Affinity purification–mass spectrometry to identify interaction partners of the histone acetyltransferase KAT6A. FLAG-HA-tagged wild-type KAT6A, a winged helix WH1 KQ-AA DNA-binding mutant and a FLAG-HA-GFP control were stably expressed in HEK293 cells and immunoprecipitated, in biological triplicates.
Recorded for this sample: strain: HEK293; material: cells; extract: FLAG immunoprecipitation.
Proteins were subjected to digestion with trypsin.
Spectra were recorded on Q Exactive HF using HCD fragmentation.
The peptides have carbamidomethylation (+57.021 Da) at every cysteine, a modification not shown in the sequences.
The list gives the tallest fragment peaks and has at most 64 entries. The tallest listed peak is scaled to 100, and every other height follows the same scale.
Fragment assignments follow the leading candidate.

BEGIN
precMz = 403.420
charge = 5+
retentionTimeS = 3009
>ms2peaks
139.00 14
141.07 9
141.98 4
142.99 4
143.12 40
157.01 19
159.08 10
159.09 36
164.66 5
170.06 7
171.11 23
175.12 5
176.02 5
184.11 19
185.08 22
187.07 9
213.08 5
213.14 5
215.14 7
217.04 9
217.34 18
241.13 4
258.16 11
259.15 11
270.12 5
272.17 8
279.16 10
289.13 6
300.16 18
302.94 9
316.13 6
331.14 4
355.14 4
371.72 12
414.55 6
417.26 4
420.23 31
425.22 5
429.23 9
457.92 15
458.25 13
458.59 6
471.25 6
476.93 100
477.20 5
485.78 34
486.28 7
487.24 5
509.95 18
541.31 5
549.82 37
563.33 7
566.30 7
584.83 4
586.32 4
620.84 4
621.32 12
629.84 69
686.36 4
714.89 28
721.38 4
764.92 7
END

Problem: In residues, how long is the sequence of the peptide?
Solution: Its length is 17 residues.

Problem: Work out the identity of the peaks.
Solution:
ion	m/z
y12^3	476.93
y10^2	629.84
a2	143.12
y9^2	549.82
W immonium	159.09
y8^2	485.78
y10^3	420.23
y12^2	714.89
b2	171.11
b3	300.16
y13^3	509.95
y11^3	457.92
y6^2	371.72
y10-NH3^2	621.32
int. GE-CO	159.08
y7^2	429.23
int. GE	187.07
y2	272.17
int. EW	316.13
int. CK	289.13
y9-NH3^2	541.31
y1	175.12
y10-H2O^2	620.84
int. GLC	331.14

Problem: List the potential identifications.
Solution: LGEWVGLCKIDREGKPR
Match probability: 99%

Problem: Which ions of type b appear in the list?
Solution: b2 and b3.

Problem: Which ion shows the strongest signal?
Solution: Peak at m/z 476.93, assigned y12^3: the last 12 residues (GLCKIDREGKPR), charge 3+.